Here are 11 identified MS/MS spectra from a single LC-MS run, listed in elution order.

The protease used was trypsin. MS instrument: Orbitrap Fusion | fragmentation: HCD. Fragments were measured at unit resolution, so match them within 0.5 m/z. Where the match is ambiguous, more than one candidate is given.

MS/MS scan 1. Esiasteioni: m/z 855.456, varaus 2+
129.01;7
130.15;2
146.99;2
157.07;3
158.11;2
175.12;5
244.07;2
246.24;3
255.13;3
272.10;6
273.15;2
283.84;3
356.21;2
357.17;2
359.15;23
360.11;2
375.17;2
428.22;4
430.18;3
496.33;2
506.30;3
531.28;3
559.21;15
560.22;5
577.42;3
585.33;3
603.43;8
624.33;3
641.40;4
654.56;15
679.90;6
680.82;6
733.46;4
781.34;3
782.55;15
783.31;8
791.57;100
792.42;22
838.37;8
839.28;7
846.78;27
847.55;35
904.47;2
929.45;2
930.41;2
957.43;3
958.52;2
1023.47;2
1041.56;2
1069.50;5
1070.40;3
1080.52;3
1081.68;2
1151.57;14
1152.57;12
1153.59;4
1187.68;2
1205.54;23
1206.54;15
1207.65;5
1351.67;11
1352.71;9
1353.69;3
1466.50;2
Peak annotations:
146.99,y1 +K
641.40,y5
1151.57,y9
1351.67,y11 +AE
244.07,b2 +RS
359.15,b3 +D
430.18,b4 +A
559.21,b5 +E
1069.50,b9
782.55,b13(2+)
624.33,y5-17
531.28,a5
1041.56,a9
360.11,b3+i
560.22,b5+i
1070.40,b9+i
1152.57,y9+i
1352.71,y11+i
Peptide: RSDAEPHYLPQLRK
Certainty: highly likely

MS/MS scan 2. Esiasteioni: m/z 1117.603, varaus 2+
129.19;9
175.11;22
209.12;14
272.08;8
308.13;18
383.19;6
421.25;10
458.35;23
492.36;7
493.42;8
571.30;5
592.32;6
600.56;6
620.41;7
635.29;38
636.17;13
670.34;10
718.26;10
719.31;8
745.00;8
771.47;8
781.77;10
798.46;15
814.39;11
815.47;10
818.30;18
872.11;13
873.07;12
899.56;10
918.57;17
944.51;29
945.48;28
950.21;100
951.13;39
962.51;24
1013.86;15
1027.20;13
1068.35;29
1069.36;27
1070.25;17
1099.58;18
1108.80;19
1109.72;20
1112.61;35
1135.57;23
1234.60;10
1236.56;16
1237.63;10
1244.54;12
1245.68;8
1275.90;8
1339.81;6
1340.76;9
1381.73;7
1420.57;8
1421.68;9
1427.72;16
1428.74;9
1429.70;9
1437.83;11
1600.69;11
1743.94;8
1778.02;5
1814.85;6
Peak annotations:
175.11,y1 +R
458.35,y4 +AVL
670.34,y6 +PD
798.46,y7 +K
1135.57,y10 +HAE
1234.60,y11 +V
872.11,y16(2+)
1013.86,y19(2+) +VIA
209.12,b2 +AH
308.13,b3 +V
421.25,b4 +I
492.36,b5 +A
620.41,b7 +GA
814.39,b9 +GH
1099.58,b11 +WV
1236.56,b12 +H
592.32,a7
1108.80,precursor-18(2+)
1237.63,b12+i
Peptide: AHVIAGAGHWVHAEKPDAVLR
Certainty: almost certain

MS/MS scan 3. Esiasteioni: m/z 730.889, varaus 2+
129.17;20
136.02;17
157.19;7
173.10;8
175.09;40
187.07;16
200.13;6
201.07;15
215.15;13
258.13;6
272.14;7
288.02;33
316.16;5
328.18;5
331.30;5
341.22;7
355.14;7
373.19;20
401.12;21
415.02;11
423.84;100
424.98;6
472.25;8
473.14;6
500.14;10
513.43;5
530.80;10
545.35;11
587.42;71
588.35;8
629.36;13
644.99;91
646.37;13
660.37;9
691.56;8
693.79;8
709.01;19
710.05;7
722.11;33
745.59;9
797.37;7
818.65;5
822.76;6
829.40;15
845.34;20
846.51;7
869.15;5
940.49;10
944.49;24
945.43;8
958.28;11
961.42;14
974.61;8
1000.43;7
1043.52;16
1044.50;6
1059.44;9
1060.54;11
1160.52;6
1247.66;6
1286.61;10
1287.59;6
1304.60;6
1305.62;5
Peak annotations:
175.09,y1 +R
331.30,y2 +R
545.35,y4 +LT
646.37,y5 +T
745.59,y6 +V
423.84,y7(2+) +T
961.42,y8 +D
1060.54,y9 +V
530.80,y9(2+)
587.42,y10(2+) +I
644.99,y11(2+) +D
173.10,b2 +GD
288.02,b3 +D
401.12,b4 +I
500.14,b5 +V
1286.61,b12
629.36,y5-17
829.40,y7-17
944.49,y8-17
1043.52,y9-17
797.37,b8-18
472.25,a5
373.19,y6(2+) or a4
722.11,precursor-18(2+)
945.43,y8-17+i
1044.50,y9-17+i
1287.59,b12+i
Peptide: GDDIVDTVTLTRR
Certainty: almost certain

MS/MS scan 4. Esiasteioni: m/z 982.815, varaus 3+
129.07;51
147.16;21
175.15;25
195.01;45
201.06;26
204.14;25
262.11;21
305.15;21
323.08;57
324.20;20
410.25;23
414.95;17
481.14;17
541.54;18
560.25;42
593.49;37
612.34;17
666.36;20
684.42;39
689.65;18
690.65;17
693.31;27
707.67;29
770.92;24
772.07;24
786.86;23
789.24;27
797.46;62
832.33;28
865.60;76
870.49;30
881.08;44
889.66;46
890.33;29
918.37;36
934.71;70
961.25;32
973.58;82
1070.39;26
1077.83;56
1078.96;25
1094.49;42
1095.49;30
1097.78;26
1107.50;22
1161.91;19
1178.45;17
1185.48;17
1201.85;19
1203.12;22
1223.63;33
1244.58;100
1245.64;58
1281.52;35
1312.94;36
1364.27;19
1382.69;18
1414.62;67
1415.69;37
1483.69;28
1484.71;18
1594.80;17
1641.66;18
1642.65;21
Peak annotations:
147.16,y1 +K
204.14,y2 +G
1414.62,y12
832.33,y14(2+) +TF
1312.94,y23(2+)
918.37,y24(3+) +K
195.01,b2 +GH
323.08,b3 +K
1070.39,b10
1185.48,b11 +D
593.49,b11(2+)
693.31,b13(2+) +VT
1094.49,b19(2+)
129.07,y1-18
305.15,b3-18
684.42,b18(3+) or b13-18(2+)
1415.69,y12+i
Peptide: GHKAGEEFTIDVTFPEEYHAENLKGK
Certainty: highly likely

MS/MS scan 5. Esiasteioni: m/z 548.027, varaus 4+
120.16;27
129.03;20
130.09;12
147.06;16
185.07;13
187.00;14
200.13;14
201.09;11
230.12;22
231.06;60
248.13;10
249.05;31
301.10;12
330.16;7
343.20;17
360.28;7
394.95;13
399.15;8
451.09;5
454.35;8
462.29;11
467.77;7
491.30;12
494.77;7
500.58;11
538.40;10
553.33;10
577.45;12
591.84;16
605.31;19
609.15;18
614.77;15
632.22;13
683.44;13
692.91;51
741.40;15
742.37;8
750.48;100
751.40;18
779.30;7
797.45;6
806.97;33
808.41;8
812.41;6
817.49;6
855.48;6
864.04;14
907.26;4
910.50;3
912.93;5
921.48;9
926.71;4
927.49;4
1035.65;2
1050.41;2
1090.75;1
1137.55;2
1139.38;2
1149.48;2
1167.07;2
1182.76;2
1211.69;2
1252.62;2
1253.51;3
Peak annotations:
147.06,y1 +K
248.13,y2 +T
808.41,y6
454.35,y7(2+) +V
1035.65,y8 +K
1182.76,y9 +F
591.84,y9(2+)
394.95,y9(3+)
692.91,y11(2+) +SD
462.29,y11(3+)
750.48,y12(2+) +D
806.97,y13(2+) +L
538.40,y13(3+)
864.04,y14(2+) +N
921.48,y15(2+) +D
614.77,y15(3+)
129.03,y1-18
230.12,y2-18
231.06,y2-17
343.20,y3-18
741.40,y12-18(2+)
330.16,b3-18
249.05,a2
577.45,b5 or b10(2+)
120.16,immonium F
Peptide: EFADNLDSDFKVRQYLTK
Certainty: almost certain

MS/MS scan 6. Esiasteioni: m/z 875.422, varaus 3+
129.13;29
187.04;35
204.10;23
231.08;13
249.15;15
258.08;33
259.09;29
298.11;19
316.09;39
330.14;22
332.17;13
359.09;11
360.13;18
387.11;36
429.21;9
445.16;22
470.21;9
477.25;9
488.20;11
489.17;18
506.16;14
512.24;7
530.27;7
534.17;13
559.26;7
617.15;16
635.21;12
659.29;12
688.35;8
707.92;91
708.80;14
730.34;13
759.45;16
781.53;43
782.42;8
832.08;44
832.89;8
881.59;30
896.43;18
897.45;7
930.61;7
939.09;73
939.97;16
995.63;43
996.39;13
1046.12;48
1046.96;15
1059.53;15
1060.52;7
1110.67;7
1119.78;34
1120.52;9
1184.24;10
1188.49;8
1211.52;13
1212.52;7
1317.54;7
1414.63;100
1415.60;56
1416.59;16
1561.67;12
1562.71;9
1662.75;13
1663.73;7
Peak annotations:
204.10,y2 +GK
332.17,y3 +K
445.16,y4 +L
559.26,y5 +N
688.35,y6 +E
759.45,y7 +A
896.43,y8 +H
1059.53,y9 +Y
530.27,y9(2+)
1188.49,y10 +E
1317.54,y11 +E
659.29,y11(2+)
1414.63,y12 +P
707.92,y12(2+)
1561.67,y13 +F
781.53,y13(2+)
1662.75,y14 +T
832.08,y14(2+)
881.59,y15(2+) +V
939.09,y16(2+) +D
995.63,y17(2+) +I
1046.12,y18(2+) +T
1119.78,y19(2+) +F
1184.24,y20(2+) +E
258.08,b3 +AGE
387.11,b4 +E
534.17,b5 +F
635.21,b6 +T
1211.52,b21(2+)
187.04,y2-17
1110.67,y19-18(2+)
617.15,b6-18
730.34,b7-18
359.09,a4
506.16,a5
129.13,b2 or y1-18
897.45,y8+i
1060.52,y9+i
1415.60,y12+i
1562.71,y13+i
1663.73,y14+i
Peptide: AGEEFTIDVTFPEEYHAENLKGK
Certainty: almost certain

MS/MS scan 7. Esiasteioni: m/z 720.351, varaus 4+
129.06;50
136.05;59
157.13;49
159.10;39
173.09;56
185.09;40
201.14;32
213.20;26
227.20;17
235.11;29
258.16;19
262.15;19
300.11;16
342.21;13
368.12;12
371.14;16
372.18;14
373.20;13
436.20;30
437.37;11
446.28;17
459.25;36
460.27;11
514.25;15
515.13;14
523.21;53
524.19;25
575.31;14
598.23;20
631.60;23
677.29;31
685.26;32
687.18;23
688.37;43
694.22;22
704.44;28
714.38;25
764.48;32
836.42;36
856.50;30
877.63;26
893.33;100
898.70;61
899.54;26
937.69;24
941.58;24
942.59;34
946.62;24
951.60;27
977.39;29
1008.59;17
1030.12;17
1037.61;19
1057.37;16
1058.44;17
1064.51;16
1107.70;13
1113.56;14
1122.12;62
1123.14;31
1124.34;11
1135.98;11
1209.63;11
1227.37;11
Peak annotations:
436.20,y4
523.21,y5 +S
262.15,y5(2+)
977.39,y9
1227.37,y11 +SY
704.44,y19(3+)
898.70,y24(3+)
185.09,b2 +AL
300.11,b3 +D
371.14,b4 +A
1037.61,b10
951.60,b17(2+)
1057.37,b19(2+) +PD
1122.12,b20(2+) +E
942.59,b17-18(2+)
157.13,a2 or y1-18
136.05,immonium Y
437.37,y4+i
524.19,y5+i
Peptide: ALDALRQVGLENYAHSYPDELSGGM[Oxidation]R
Certainty: highly likely

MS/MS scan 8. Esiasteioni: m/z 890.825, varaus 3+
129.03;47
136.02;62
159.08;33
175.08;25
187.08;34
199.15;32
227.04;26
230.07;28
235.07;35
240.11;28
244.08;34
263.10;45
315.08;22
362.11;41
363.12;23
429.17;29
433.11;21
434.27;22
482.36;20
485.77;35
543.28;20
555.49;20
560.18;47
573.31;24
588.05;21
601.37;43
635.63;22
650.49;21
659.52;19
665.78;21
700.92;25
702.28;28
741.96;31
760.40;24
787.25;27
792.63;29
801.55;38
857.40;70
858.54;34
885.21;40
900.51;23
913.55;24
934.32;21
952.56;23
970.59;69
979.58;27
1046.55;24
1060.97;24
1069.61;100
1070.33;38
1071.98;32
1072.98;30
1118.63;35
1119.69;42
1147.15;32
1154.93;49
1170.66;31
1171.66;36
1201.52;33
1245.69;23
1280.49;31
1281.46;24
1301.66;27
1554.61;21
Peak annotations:
175.08,y1 +R
573.31,y5
429.17,y8(2+) +GVK
970.59,y9 +L
485.77,y9(2+)
1069.61,y10 +V
1170.66,y11 +T
635.63,y12(2+) +V
543.28,b5
787.25,b7 +LM
900.51,b8 +I
1201.52,b11 +GDE
601.37,b11(2+)
801.55,b15(2+)
952.56,y9-18
741.96,b14-18(2+)
792.63,b15-18(2+)
129.03,a1
857.40,y8 or y16(2+)
Peptide: RVGETLMIGDEVTVTVLGVKGNQVR
Certainty: almost certain

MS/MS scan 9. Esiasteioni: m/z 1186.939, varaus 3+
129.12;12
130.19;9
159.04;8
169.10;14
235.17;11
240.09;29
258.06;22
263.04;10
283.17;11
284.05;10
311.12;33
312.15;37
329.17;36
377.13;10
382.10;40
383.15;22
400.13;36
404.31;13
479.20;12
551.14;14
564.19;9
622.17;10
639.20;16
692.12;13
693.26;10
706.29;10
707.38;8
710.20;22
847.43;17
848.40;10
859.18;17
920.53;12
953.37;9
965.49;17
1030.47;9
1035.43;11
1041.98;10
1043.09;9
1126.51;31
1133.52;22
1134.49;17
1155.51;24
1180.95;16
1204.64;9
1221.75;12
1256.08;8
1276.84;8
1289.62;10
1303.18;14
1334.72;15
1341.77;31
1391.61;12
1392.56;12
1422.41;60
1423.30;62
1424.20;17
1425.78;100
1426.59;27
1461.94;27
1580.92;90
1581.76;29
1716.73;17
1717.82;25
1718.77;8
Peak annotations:
377.13,y3 +MVK
706.29,y6 +TEV
1334.72,y12
1391.61,y13 +G
1716.73,y16 +PDI
859.18,y16(2+)
965.49,y18(2+) +NV
1221.75,y23(2+)
258.06,b2 +QE
329.17,b3 +A
400.13,b4 +A
639.20,b7 +PAA
710.20,b8 +A
404.31,b9(2+) +P
129.12,y1-18
240.09,b2-18
311.12,b3-18
312.15,b3-17
382.10,b4-18
479.20,b5-18
551.14,b6-17
622.17,b7-17
1180.95,precursor-18(3+)
1392.56,y13+i
Peptide: QEAAPAAAPAPAAGVKEVNVPDIGGDEVEVTEVMVK
Certainty: highly likely

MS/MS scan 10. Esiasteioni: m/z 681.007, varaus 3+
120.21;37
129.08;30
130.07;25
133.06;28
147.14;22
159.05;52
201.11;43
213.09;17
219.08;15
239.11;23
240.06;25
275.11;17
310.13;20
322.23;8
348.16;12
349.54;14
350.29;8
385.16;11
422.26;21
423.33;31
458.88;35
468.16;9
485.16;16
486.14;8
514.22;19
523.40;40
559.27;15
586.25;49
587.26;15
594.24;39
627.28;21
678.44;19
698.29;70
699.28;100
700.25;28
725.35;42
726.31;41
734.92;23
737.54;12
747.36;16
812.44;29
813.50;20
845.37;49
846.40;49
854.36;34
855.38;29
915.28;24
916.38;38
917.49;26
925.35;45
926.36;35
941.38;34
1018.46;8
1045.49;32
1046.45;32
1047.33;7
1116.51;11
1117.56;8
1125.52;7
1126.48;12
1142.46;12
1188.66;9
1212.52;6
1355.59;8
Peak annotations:
147.14,y1 +K
275.11,y3 +GA
422.26,y4 +F
594.24,y6 +AT
725.35,y7 +M
854.36,y8 +E
925.35,y9 +A
1125.52,y11 +EA
385.16,b3 +RID
514.22,b4 +E
627.28,b5 +I
698.29,b6 +A
349.54,b6(2+)
845.37,b7 +F
423.33,b7(2+)
916.38,b8 +A
458.88,b8(2+)
1045.49,b9 +E
523.40,b9(2+)
1116.51,b10 +A
559.27,b10(2+)
917.49,b8+i
1117.56,b10+i
Peptide: RIDEIAFAEAAEMATFGAK
Certainty: almost certain

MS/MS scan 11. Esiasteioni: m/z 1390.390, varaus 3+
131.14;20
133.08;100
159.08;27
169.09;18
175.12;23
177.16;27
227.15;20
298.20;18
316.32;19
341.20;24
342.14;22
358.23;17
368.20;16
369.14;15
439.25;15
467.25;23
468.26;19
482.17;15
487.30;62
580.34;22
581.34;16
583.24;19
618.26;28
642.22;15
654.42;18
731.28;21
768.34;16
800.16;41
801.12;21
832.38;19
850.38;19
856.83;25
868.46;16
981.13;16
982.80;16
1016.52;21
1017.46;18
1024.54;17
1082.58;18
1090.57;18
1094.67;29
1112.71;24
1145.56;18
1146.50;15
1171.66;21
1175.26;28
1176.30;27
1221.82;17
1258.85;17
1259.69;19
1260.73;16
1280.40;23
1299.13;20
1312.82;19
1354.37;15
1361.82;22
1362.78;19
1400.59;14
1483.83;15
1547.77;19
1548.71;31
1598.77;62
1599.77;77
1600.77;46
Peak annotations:
487.30,y5
618.26,y6 +M
731.28,y7 +L
832.38,y8 +T
1016.52,y10 +AL
1145.56,y11 +E
1258.85,y12 +I
1598.77,y15 +PGW
800.16,y15(2+)
227.15,b2 +LI
1361.82,b13
1547.77,b15 +GE
1094.67,b21(2+)
1483.83,y14-18
482.17,b5-18
1400.59,b14-18
1354.37,b27-18(2+)
159.08,immonium W
1146.50,y11+i
1362.78,b13+i
1599.77,y15+i
Peptide: LIDGTVFDSSVARGEPAEFPVNGVIPGWIEALTLMPVGSK
Certainty: highly likely